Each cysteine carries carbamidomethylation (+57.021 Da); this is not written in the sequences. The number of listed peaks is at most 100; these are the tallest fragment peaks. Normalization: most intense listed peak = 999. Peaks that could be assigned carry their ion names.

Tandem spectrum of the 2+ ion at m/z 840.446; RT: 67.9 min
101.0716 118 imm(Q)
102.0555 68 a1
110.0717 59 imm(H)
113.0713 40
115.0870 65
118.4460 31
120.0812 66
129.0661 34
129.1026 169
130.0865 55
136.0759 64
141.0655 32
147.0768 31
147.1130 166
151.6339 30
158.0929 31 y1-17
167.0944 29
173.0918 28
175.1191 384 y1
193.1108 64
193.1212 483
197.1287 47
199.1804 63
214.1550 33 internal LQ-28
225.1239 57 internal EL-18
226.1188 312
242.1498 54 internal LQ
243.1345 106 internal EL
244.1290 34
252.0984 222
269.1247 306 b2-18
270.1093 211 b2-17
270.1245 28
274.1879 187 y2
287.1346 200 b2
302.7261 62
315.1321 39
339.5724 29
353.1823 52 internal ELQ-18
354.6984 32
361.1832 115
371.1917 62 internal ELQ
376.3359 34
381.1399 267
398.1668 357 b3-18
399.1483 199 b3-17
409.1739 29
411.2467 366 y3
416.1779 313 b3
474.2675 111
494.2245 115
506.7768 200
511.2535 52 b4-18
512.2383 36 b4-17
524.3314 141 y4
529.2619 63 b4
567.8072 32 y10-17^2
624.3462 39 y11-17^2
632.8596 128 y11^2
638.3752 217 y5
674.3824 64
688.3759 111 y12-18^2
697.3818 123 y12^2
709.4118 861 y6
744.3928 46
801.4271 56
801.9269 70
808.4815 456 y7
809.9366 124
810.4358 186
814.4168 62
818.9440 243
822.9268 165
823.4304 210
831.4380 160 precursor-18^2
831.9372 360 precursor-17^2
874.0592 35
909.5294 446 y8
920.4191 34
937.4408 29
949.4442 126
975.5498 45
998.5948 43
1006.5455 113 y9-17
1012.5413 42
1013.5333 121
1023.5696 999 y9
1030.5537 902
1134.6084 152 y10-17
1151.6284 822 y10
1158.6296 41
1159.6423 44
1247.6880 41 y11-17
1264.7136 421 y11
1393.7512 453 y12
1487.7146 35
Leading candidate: ER[Deamidated]ELQNTVANLHVR
Certainty: confident, 99%
Other possibilities: n/a
Modifications: citrullination on R2
Protein's organism: Homo sapiens
Residues the ladder does not order: E1-R2

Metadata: Origin (species): Homo sapiens. Cleavage enzyme: trypsin. MS/MS fragmentation: HCD.